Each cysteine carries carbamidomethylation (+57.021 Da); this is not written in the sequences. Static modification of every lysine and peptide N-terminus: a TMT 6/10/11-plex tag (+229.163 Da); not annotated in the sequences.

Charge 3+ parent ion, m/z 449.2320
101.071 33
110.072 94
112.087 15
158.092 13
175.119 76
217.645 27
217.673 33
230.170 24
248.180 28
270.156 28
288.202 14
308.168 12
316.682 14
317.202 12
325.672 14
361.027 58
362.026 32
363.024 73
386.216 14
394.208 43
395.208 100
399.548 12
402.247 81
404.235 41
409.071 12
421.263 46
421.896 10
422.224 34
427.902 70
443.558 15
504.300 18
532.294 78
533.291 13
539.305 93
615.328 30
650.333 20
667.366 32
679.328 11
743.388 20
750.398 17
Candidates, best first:
#1 SSQM[Oxidation]QHNLR: confident
Formula: C51[13C]4H93N18[15N]O18S
Calculated mass: 1344.6771 Da
Precursor error: -2.2 ppm
Intensity explained: 60%
Organism: Rattus norvegicus
Marked peaks:
101.071 33 Imm-Q
110.072 94 Imm-H
112.087 15 Imm-R-NH3
158.092 13 y1-NH3+
175.119 76 y1+
217.645 27 unassigned
217.673 33 unassigned
230.170 24 tag ion
248.180 28 unassigned
270.156 28 y4++
288.202 14 y2+
308.168 12 unassigned
316.682 14 unassigned
317.202 12 b1+
325.672 14 y5-NH3++
361.027 58 unassigned
362.026 32 unassigned
363.024 73 unassigned
386.216 14 unassigned
394.208 43 unassigned
395.208 100 unassigned
399.548 12 unassigned
402.247 81 y3+
404.235 41 b2+
409.071 12 unassigned
421.263 46 unassigned
421.896 10 unassigned
422.224 34 unassigned
427.902 70 parent-CH4SO+++
443.558 15 parent-NH3+++
504.300 18 a3+
532.294 78 b3+
533.291 13 unassigned
539.305 93 y4+
615.328 30 b4-CH4SO+
650.333 20 y5-NH3+
667.366 32 y5+
679.328 11 b4+
743.388 20 b5-CH4SO+
750.398 17 y6-CH4SO+

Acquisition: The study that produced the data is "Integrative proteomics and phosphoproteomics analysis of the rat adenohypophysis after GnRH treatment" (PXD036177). The sample is from Rattus norvegicus. The sample: material: adenohypophysis; multiplexed conditions: negative control and GnRH (gonadorelin) treated. The proteins underwent trypsin digestion. Fragmentation: HCD; instrument: Q Exactive HF.